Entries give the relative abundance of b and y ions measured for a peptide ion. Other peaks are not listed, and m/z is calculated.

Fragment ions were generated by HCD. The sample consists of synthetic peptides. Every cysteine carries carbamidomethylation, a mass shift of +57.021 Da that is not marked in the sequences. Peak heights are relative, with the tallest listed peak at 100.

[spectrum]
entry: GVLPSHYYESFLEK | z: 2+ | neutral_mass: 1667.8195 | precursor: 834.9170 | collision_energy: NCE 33
Mass | Rel. Int. % | Ion
--- | --- | ---
147.1128 | 30 | y1
157.0972 | 29 | b2
270.1812 | 16 | b3
276.1554 | 26 | y2
367.2340 | 2 | b4
389.2395 | 17 | y3
454.2660 | 1 | b5
458.2266 | 1 | y7++
459.2294 | 1 | b8++
523.7507 | 1 | b9++
536.3079 | 7 | y4
567.2667 | 1 | b10++
591.3250 | 6 | b6
608.2877 | 47 | y9++
623.3399 | 15 | y5
651.8037 | 19 | y10++
697.3430 | 1 | b12++
700.3301 | 100 | y11++
752.3825 | 12 | y6
754.3882 | 9 | b7
756.8721 | 27 | y12++
761.8643 | 1 | b13++
915.4458 | 29 | y7
917.4516 | 3 | b8
1046.4941 | 5 | b9
1078.5092 | 36 | y8
1133.5262 | 7 | b10
1215.5681 | 11 | y9
1280.5946 | 8 | b11
1302.6001 | 11 | y10
1393.6787 | 5 | b12
1399.6528 | 42 | y11
1512.7369 | 2 | y12
1522.7213 | 3 | b13

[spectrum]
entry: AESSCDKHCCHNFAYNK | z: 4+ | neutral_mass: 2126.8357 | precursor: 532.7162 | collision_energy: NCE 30
Mass | Rel. Int. % | Ion
--- | --- | ---
147.1128 | 4 | y1
201.0870 | 19 | b2
261.1557 | 2 | y2
424.2191 | 2 | y3
493.5521 | 2 | y11+++
495.2562 | 4 | y4
496.1801 | 2 | b12+++
585.2379 | 3 | y13+++
607.2475 | 3 | y9++
614.2486 | 10 | y14+++
642.3246 | 4 | y5
643.2593 | 100 | y15+++
675.7770 | 2 | y10++
686.2734 | 16 | y16+++
739.8245 | 3 | y11++
756.3675 | 2 | y6
877.3532 | 4 | y13++

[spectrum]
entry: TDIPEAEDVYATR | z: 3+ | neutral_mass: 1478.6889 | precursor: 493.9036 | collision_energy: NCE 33
Mass | Rel. Int. % | Ion
--- | --- | ---
175.1190 | 6 | y1
217.0819 | 21 | b2
255.6372 | 1 | y4++
276.1666 | 3 | y2
305.1714 | 1 | y5++
330.1660 | 9 | b3
347.2037 | 42 | y3
510.2671 | 100 | y4
556.2613 | 7 | b5
575.7724 | 6 | y10++
609.3355 | 14 | y5
627.2985 | 8 | b6
724.3624 | 16 | y6
756.3410 | 3 | b7
853.4050 | 4 | y7
871.3680 | 6 | b8
924.4421 | 7 | y8
970.4364 | 1 | b9
1053.4847 | 4 | y9

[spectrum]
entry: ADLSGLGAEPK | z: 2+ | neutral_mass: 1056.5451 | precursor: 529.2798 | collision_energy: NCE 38
Mass | Rel. Int. % | Ion
--- | --- | ---
147.1128 | 58 | y1
187.0713 | 28 | b2
244.1656 | 100 | y2
300.1554 | 10 | b3
373.2082 | 9 | y3
501.2667 | 32 | y5
614.3508 | 5 | y6
671.3723 | 36 | y7
758.4043 | 54 | y8
871.4883 | 7 | y9

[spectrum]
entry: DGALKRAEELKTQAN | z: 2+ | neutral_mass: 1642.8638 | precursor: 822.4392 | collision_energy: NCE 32
Mass | Rel. Int. % | Ion
--- | --- | ---
133.0608 | 20 | y1
173.0557 | 7 | b2
204.0979 | 7 | y2
244.0928 | 25 | b3
332.1565 | 12 | y3
357.1768 | 6 | b4
433.2041 | 16 | y4
485.7513 | 6 | b9++
542.2933 | 10 | b10++
561.2991 | 23 | y5
606.3408 | 45 | b11++
641.3729 | 8 | b6
656.8646 | 42 | b12++
674.3832 | 9 | y6
700.8964 | 6 | y12++
720.8939 | 70 | b13++
756.4125 | 100 | b14++
764.9257 | 51 | y14++
841.4526 | 19 | b8
970.4952 | 44 | b9
1083.5793 | 42 | b10
1159.6066 | 5 | y10
1211.6743 | 60 | b11
1312.7219 | 10 | b12

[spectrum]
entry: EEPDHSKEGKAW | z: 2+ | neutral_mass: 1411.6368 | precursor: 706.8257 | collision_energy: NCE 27
Mass | Rel. Int. % | Ion
--- | --- | ---
205.0972 | 6 | y1
259.0925 | 7 | b2
276.1343 | 8 | y2
471.7432 | 12 | y8++
569.2622 | 20 | b10++
577.7831 | 100 | y10++
604.7808 | 28 | b11++
642.3044 | 5 | y11++
695.2631 | 5 | b6
718.3882 | 5 | y6
805.4203 | 9 | y7
942.4792 | 7 | y8
1057.5061 | 5 | y9
1154.5588 | 8 | y10

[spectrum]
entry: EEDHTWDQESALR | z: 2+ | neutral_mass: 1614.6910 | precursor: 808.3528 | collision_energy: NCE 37
Mass | Rel. Int. % | Ion
--- | --- | ---
175.1190 | 43 | y1
288.2030 | 3 | y2
359.2401 | 4 | y3
446.2722 | 33 | y4
511.1783 | 16 | b4
575.3148 | 11 | y5
612.2260 | 10 | b5
621.7968 | 7 | y10++
703.3734 | 66 | y6
818.4003 | 57 | y7
913.3323 | 3 | b7
1004.4796 | 100 | y8
1105.5272 | 90 | y9
1242.5862 | 6 | y10

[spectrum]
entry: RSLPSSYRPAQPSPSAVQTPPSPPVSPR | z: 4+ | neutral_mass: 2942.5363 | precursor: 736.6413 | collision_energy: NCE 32
Mass | Rel. Int. % | Ion
--- | --- | ---
175.1190 | 14 | y1
272.1717 | 8 | y2
326.6925 | 18 | y6++
418.7349 | 11 | y8++
467.2613 | 100 | y9++
474.2565 | 3 | b8++
555.3250 | 10 | y5
558.3015 | 5 | b10++
622.3307 | 16 | b11++
652.3777 | 23 | y6
671.0167 | 6 | b19+++
714.3731 | 28 | b13++
739.4097 | 6 | y7
806.4155 | 12 | b15++
836.4625 | 54 | y8
841.9341 | 50 | b16++
891.4645 | 40 | b26+++
891.4683 | 40 | b17++
933.5153 | 51 | y9
955.4976 | 27 | b18++
1006.0214 | 25 | b19++
1034.5629 | 9 | y10

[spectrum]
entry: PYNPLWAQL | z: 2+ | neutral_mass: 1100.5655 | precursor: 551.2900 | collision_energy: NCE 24
Mass | Rel. Int. % | Ion
--- | --- | ---
132.1019 | 66 | y1
260.1605 | 40 | y2
261.1234 | 7 | b2
331.1976 | 48 | y3
375.1663 | 34 | b3
472.2191 | 11 | b4
517.2769 | 22 | y4
585.3031 | 67 | b5
727.4138 | 18 | y6
771.3824 | 100 | b6
842.4196 | 42 | b7
970.4781 | 28 | b8

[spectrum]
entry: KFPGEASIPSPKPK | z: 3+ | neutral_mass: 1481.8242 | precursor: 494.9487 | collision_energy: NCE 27
Mass | Rel. Int. % | Ion
--- | --- | ---
147.1128 | 1 | y1
235.1603 | 1 | y4++
244.1656 | 4 | y2
276.1707 | 4 | b2
278.6763 | 1 | y5++
280.1474 | 1 | b5++
315.6659 | 1 | b6++
327.2027 | 64 | y6++
359.1819 | 8 | b7++
372.2605 | 1 | y3
383.7447 | 2 | y7++
415.7240 | 1 | b8++
427.2607 | 1 | y8++
430.2449 | 1 | b4
462.7793 | 1 | y9++
464.2504 | 1 | b9++
469.3133 | 16 | y4
507.7664 | 1 | b10++
555.8113 | 1 | y11++
556.3453 | 7 | y5
559.2875 | 3 | b5
604.3377 | 14 | y12++
620.3402 | 1 | b12++
630.3246 | 6 | b6
653.3981 | 100 | y6
668.8666 | 1 | b13++
677.8719 | 5 | y13++
717.3566 | 43 | b7
766.4822 | 1 | y7
830.4407 | 18 | b8
853.5142 | 1 | y8
924.5513 | 1 | y9
1014.5255 | 1 | b10
1053.5939 | 1 | y10
1110.6154 | 1 | y11
1111.5782 | 1 | b11

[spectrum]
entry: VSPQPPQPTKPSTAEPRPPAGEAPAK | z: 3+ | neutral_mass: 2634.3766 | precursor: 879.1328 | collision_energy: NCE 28
Mass | Rel. Int. % | Ion
--- | --- | ---
147.1128 | 6 | y1
187.1077 | 3 | b2
315.2027 | 16 | y3
386.2398 | 14 | y4
412.2191 | 12 | b4
509.2718 | 4 | b5
545.8038 | 26 | y11++
734.3832 | 4 | b7
788.4099 | 8 | y16++
951.5076 | 28 | y19++
1015.5369 | 3 | y20++
1064.0632 | 21 | y21++
1090.6003 | 4 | y11
1112.5897 | 100 | y22++
1161.0979 | 10 | b23++
1225.1454 | 5 | y24++
1545.7908 | 4 | b15
1575.8125 | 3 | y16